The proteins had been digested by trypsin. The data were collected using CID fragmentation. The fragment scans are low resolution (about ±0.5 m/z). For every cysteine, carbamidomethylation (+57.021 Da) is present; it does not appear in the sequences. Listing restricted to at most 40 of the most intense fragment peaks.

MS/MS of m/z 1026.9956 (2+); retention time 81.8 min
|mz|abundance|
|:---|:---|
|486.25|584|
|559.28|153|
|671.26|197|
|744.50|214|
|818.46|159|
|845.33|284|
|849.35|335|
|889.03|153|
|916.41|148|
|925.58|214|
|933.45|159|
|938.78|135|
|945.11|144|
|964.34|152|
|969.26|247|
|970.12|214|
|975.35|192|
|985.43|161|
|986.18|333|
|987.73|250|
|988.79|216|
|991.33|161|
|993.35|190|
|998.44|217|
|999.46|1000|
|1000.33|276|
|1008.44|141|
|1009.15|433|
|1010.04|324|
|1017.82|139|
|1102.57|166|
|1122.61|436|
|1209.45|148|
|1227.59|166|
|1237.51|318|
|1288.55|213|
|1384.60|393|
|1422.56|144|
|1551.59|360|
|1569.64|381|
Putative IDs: {"EFFDLIDAADATGQAEIAR": "very likely, 90%"}
Chemical formula: C90H137N23O32
Cleavages seen: 7 of 18
Neutral mass: 2051.977 Da
Stretches of unproven order: E1-F2, F3-I6, D7-A8, A9-D10, G13-Q14, A15-R19
Peak labels:
y5	559.28
y7	744.50
y8	845.33
y9	916.41
y11	1102.57
y13	1288.55
y17^2	889.03
b8-H2O	933.45
precursor-H2O^2	1017.82